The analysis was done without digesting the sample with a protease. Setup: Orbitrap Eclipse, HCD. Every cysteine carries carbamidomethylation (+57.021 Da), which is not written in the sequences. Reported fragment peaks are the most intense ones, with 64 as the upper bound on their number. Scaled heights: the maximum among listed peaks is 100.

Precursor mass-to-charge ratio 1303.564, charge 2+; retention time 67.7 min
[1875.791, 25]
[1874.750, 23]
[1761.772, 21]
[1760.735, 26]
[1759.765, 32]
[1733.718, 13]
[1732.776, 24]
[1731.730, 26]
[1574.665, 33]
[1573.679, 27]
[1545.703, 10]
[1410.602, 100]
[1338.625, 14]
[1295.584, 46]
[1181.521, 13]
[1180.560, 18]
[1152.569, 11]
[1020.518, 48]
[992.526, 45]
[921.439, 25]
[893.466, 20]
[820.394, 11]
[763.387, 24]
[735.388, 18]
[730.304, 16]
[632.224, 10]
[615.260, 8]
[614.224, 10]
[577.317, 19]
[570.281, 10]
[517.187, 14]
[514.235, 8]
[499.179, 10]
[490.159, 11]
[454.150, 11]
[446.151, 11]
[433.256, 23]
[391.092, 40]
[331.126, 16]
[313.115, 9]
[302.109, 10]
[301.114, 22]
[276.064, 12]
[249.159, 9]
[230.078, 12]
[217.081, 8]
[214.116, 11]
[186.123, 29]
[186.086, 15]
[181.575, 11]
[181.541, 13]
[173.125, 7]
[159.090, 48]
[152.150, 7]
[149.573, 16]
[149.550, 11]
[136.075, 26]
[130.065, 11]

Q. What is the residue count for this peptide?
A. 22 residues in total.

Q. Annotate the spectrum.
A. b3 at 433.256 | b5 at 577.317 | b6 at 763.387 | b7 at 820.394 | b9 at 1020.518 | b10 at 1180.560 | b11 at 1295.584 | b12 at 1410.602 | b13 at 1573.679 | b14 at 1759.765 | b15 at 1874.750 | a2 at 249.159 | a9 at 992.526 | a10 at 1152.569 | internal NDA at 301.114 | internal DTN-H2O at 313.115 | internal DTN at 331.126 | internal CDD at 391.092 | internal DTND at 446.151 | internal VCDD at 490.159 | imm. Y at 136.075 | imm. W at 159.090

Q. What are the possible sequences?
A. LYRGSWGTVCDDYWDTNDANVV
Conf.: almost certain